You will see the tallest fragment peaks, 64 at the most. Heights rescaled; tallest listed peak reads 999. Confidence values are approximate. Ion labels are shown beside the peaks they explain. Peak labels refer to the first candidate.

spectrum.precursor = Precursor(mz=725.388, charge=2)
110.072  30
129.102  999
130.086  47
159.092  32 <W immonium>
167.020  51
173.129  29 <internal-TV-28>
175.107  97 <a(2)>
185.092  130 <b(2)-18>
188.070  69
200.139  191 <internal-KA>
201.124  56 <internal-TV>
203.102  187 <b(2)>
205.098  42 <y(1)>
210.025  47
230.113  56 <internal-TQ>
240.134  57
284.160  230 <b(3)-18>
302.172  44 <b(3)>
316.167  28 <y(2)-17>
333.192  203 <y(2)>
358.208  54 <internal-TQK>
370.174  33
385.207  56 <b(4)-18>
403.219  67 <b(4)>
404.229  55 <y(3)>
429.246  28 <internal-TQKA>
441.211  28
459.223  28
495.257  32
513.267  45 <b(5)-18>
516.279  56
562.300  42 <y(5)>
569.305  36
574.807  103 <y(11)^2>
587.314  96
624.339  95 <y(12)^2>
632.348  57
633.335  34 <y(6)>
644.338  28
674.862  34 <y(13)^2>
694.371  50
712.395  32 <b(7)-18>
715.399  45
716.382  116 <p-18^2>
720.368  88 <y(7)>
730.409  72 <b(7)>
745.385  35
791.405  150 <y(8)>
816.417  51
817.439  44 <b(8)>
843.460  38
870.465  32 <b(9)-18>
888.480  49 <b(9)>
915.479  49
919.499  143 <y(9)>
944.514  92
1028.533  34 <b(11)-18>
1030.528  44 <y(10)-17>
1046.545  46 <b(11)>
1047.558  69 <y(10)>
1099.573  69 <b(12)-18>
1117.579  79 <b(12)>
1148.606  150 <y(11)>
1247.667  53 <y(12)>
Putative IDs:
* TTVTQKASAGTAKW	confident
Mods: none
Chemical formula: C63H104N18O21
Calculated mass: 1448.7623 Da
Intensity explained: 61%
Backbone bonds with an ion: 12 of 13
Protein match: Superkiller complex protein 3 (SKIC3, Q6PGP7)

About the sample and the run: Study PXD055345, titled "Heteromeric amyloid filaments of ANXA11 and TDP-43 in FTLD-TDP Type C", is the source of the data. Sample source (organism): Homo sapiens. Sample conditions: material: prefrontal cortex, sarkosyl-insoluble filament extract; clinical group: FTLD-TDP type C; extract: sarkosyl-insoluble, chymotrypsin digest; fraction: 3. Digestion was done with chymotrypsin. The mass spectrometer used was Q Exactive Plus, with HCD as the fragmentation method.